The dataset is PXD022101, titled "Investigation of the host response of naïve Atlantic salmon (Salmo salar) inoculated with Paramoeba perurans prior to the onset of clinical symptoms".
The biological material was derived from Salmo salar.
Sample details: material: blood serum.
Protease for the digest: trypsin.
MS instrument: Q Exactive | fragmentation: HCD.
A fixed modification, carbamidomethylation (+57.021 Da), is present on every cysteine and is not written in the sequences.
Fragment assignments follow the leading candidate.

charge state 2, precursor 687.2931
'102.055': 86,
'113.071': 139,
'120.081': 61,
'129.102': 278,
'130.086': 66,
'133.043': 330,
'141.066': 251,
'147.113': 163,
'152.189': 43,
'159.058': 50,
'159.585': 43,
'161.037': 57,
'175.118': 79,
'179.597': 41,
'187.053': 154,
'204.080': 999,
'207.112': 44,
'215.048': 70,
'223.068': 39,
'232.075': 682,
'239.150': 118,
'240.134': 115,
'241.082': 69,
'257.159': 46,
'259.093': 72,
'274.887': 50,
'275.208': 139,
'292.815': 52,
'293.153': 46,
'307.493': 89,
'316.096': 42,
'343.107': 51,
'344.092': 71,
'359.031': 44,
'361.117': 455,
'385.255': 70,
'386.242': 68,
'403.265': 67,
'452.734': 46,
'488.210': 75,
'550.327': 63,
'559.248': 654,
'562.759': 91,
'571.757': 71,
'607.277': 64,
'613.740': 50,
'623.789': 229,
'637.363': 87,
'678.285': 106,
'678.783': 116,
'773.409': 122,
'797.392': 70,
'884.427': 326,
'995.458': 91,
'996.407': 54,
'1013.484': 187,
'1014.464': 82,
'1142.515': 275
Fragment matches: Imm-E at 102.055, Imm-F at 120.081, y1-H2O at 129.102, y1-NH3 at 130.086, a1 at 133.043, y1 at 147.113, a2 at 204.080, b2 at 232.075, internal EE-H2O at 241.082, internal QK at 257.159, internal EE at 259.093, y2 at 275.208, b3-H2O at 343.107, b3 at 361.117, y3-H2O at 385.255, y3-NH3 at 386.242, y3 at 403.265, y4 at 550.327, y9-H2O^2 at 562.759, y9^2 at 571.757, y10^2 at 607.277, y5 at 637.363, p-H2O^2 at 678.285, p-NH3^2 at 678.783, y6 at 797.392, y7 at 884.427, y8-H2O at 995.458, y8 at 1013.484, y9 at 1142.515
Interpretation: CAEESCSFQKK, 99%
Bonds covered: 10 of 10
Protein's organism: Salmo salar
Residues whose order the peaks leave open: none